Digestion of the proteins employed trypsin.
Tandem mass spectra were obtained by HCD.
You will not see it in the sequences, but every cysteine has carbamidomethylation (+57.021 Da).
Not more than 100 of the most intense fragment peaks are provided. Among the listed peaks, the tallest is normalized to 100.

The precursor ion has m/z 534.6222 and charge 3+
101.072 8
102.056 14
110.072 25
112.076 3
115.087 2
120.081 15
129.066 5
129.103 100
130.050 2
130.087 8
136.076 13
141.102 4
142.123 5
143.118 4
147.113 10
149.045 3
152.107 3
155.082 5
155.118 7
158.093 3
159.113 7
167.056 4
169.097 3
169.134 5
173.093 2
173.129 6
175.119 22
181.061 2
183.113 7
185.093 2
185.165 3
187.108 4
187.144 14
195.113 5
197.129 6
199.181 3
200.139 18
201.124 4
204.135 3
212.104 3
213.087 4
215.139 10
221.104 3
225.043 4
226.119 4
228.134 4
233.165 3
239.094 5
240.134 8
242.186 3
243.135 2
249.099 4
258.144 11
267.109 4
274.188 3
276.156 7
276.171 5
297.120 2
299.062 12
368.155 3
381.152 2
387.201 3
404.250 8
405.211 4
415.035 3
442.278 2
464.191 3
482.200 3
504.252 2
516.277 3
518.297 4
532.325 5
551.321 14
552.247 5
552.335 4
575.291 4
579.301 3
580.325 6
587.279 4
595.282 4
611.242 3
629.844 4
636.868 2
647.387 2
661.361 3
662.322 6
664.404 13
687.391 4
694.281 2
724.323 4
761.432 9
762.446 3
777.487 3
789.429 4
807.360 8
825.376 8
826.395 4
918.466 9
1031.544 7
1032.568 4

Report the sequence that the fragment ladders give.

The uncharged mass of the precursor at m/z 534.6222 (3+) is 1600.845 Da.

y series (read from the C-terminus; start 19.018, water plus a proton):
y1 147.113: +128.095 = K
y2 276.156: +129.043 = E
y3 404.250: +128.094 = K
y4 551.321: +147.071 = F
y5 664.404: +113.083 = L/I
y6 777.487: +113.083 = L/I
Final y -> MH+: 824.37 = an open gap

b ions, from the N-terminus, starting at a proton (1.007):
b2 215.139: +214.132 = maybe L/I + T; order not shown
b 595.282: +380.143 = an open gap
b 724.323: +129.041 = E
b 825.376: +101.053 = T

These steps get as far as {214.132}{380.143}ETLLFKEK, leaving the gaps open. Each L may be isoleucine.

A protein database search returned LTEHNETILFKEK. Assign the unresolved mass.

The gap of 214.132 is LT, calculated 214.132.
The gap of 380.143 is EHN, calculated 380.144.
Whole peptide: calculated 1600.846 Da, measured 1600.845.

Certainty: secure, 99%
Identified fragments:
147.113  y1
276.156  y2
404.250  y3
551.321  y4
664.404  y5
777.487  y6
629.844  y10^2+
215.139  b2
595.282  b5
724.323  b6
825.376  b7
129.103  y1-H2O
130.087  y1-NH3
258.144  y2-H2O
197.129  b2-H2O
807.360  b7-H2O
187.144  a2
368.155  int. TEH
381.152  int. EHN
387.201  int. FKE-H2O
405.211  int. FKE
482.200  int. TEHN
518.297  int. LFKE
102.056  E immonium
110.072  H immonium
120.081  F immonium